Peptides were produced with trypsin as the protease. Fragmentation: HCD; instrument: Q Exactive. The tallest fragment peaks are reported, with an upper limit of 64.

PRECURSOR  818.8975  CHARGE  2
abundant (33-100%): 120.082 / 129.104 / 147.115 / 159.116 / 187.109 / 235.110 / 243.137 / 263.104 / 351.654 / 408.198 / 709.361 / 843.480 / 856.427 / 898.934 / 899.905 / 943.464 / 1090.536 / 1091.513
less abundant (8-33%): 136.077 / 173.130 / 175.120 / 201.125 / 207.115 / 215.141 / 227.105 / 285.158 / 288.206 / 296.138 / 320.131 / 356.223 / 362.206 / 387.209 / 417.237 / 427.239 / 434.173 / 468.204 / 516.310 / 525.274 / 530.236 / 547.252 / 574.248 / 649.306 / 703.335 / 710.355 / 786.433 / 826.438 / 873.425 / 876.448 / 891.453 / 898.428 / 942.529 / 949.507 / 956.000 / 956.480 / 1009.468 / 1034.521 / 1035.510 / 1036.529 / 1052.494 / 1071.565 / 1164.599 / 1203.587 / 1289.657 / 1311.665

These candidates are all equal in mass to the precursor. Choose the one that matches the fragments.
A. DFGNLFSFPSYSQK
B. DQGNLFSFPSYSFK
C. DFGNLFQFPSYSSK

Candidate A. The matched b and y ions number 10 for A, 1 for B and 8 for C.

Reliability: 99%
Annotation: 120.08 [imm(F)], 129.10 [y1-H2O], 136.08 [imm(Y)], 147.12 [y1], 235.11 [a2], 263.10 [b2], 285.16 [int. GNL], 320.13 [b3], 362.21 [y3], 434.17 [b4], 525.27 [y4], 530.24 [b5-NH3], 547.25 [b5], 709.36 [y6], 856.43 [y7], 943.46 [y8], 1090.54 [y9]